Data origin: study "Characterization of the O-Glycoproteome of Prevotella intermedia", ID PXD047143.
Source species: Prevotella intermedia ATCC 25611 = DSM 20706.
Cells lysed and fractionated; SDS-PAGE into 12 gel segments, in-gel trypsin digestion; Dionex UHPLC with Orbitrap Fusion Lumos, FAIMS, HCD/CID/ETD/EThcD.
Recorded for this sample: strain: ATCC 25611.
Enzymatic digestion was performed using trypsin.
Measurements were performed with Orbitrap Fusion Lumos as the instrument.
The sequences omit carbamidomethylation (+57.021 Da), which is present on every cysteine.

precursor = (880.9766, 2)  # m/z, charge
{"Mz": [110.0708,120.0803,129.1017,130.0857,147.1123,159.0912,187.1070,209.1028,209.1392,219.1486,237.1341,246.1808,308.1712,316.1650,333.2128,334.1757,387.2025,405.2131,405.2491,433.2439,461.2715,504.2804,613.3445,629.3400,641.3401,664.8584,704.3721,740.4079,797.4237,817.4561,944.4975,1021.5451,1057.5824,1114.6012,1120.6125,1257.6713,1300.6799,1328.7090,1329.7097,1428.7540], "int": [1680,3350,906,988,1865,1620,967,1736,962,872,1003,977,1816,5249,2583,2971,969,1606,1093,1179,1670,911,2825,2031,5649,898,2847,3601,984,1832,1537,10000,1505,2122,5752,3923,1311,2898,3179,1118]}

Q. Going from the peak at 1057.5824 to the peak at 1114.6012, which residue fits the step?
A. Observed difference: 57.0188. Matching residue: glycine (G). Residue mass: 57.0215.

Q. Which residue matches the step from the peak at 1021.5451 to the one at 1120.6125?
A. Measured gap 99.0674 versus residue mass 99.0684: a match to valine (V).

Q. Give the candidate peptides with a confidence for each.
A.
1. VSFVAHVGFLGWQSVK - 99%

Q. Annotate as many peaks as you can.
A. 110.07: H immonium; 120.08: F immonium; 129.10: y1-H2O; 130.09: y1-NH3; 147.11: y1; 159.09: W immonium; 187.11: b2; 209.10: internal AH; 209.14: internal HV-CO; 237.13: internal HV; 246.18: y2; 308.17: internal VAH; 316.17: b3-H2O; 333.21: y3; 334.18: b3; 405.21: internal SFVA; 405.25: a4; 433.24: b4; 461.27: y4; 504.28: b5; 613.34: a6; 629.34: y11++; 641.34: b6; 664.86: y12++; 704.37: y6; 740.41: b7; 797.42: b8; 817.46: y7; 944.50: b9; 1021.55: y9; 1057.58: b10; 1114.60: b11; 1120.61: y10; 1257.67: y11; 1300.68: b12; 1328.71: y12; 1329.71: y12 M+1

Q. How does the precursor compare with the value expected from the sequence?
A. The computed m/z is 880.9778; the error is therefore -1.3 ppm.

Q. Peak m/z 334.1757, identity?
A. You are looking at b3 at m/z 334.1757, which corresponds to the first 3 residues (VSF), charge 1+.